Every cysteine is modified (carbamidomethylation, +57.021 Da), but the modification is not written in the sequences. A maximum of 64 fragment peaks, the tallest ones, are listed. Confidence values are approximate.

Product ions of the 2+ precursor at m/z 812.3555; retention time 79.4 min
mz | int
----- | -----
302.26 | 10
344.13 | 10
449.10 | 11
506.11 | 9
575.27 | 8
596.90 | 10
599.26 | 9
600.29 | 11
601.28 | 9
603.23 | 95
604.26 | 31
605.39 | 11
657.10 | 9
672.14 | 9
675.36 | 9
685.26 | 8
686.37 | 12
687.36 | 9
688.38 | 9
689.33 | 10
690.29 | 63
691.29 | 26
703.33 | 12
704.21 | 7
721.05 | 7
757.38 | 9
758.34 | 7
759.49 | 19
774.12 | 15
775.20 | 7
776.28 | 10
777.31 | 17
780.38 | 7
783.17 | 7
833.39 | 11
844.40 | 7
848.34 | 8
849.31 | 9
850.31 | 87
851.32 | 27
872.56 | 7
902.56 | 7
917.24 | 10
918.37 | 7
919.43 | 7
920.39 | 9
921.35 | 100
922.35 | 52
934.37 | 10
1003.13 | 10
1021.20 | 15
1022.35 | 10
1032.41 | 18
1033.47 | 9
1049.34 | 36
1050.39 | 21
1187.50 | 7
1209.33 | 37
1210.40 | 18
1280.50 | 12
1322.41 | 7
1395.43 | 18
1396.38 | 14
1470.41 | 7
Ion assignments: y2 = 302.26; b3 = 344.13; y3 = 449.10; y4 = 506.11; b5 = 575.27; y5 = 603.23; y5 13C = 604.26; b6-H2O = 685.26; y6 = 690.29; y6 13C = 691.29; b6 = 703.33; b7 = 774.12; b7 13C = 775.20; y7 = 850.31; y7 13C = 851.32; b8-NH3 = 917.24; b8-NH3 13C = 918.37; y8 = 921.35; y8 13C = 922.35; b8 = 934.37; b9-H2O = 1003.13; b9 = 1021.20; b9 13C = 1022.35; y9-NH3 = 1032.41; y9-NH3 13C = 1033.47; y9 = 1049.34; y9 13C = 1050.39; y10 = 1209.33; y10 13C = 1210.40; y11 = 1280.50; b12 = 1322.41; y12 = 1395.43; y12 13C = 1396.38
Candidate sequences:
#1 VEDACQACSPGFFK[Label:13C(6)15N(2)] [99%]
Modified residues: a heavy SILAC label on K14
Chemical formula: C63[13C]6H102N16[15N]2O23S2
Theoretical neutral mass: 1622.6949 Da
Matched intensity: 74%
Bonds covered: 11 of 13
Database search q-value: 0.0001
Observed mass: 1622.696 Da

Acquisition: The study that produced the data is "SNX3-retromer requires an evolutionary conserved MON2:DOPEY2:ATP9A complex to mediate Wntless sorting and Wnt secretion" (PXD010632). Taxon: Homo sapiens. The proteins underwent trypsin digestion. Instrument: LTQ Orbitrap Velos, CID. Fragments were measured at unit resolution, so match them within 0.5 m/z.